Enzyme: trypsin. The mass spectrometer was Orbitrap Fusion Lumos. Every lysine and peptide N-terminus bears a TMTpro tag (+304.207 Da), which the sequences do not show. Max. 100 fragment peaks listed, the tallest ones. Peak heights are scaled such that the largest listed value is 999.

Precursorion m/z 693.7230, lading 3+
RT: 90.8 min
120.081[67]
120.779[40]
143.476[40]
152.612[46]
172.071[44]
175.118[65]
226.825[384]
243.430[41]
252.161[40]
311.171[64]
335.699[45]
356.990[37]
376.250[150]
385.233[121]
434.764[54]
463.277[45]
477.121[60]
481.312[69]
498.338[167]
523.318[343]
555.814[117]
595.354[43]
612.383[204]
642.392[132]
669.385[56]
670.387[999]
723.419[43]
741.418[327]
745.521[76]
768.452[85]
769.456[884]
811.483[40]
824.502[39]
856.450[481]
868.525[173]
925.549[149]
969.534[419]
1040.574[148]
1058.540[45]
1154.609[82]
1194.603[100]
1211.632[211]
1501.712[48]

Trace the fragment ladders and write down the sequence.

For the precursor at m/z 693.7230 in charge state 3+, the neutral mass is 2078.147 Da.

Take water plus a proton (19.018) as the start and read the y series from the C-terminus:
y1 175.118: +156.100 = R
y? 498.338: +323.220 = a gap that this step does not resolve
y? 612.383: +114.045 = N
y? 741.418: +129.035 = E
y? 856.450: +115.032 = D
y? 969.534: +113.084 = L/I
y? 1040.574: +71.040 = A
y? 1154.609: +114.035 = N
y? 1211.632: +57.023 = G
End of the y ladder to MH+: 867.52 = a gap that this step does not resolve

b series, read from the N-terminus, starting from a proton (1.007):
b1 376.250: +375.243 = A with the terminal +304.21
b2 523.318: +147.068 = F
b3 670.387: +147.069 = F
b4 769.456: +99.069 = V
b5 868.525: +99.069 = V
b6 925.549: +57.024 = G

The steps fix AFFVVGNALDEN[323.220]R, where a mass stands for residues that they leave open. I and L are not distinguished.

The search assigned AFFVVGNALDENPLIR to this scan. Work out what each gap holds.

- PLI: calculated 323.221, observed 323.220
Calculated mass 2078.149 Da; observed 2078.147 Da.

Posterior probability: 99%
Identified fragments:
120.081  immonium F
172.071  internal-GN
175.118  y1
376.250  b1
481.312  y4-NH3
498.338  y4
523.318  b2
595.354  y5-NH3
612.383  y5
642.392  a3
670.387  b3
723.419  y6-H2O
741.418  y6
769.456  b4
856.450  y7
868.525  b5
925.549  b6
969.534  y8
1040.574  y9
1154.609  y10
1194.603  y11-NH3
1211.632  y11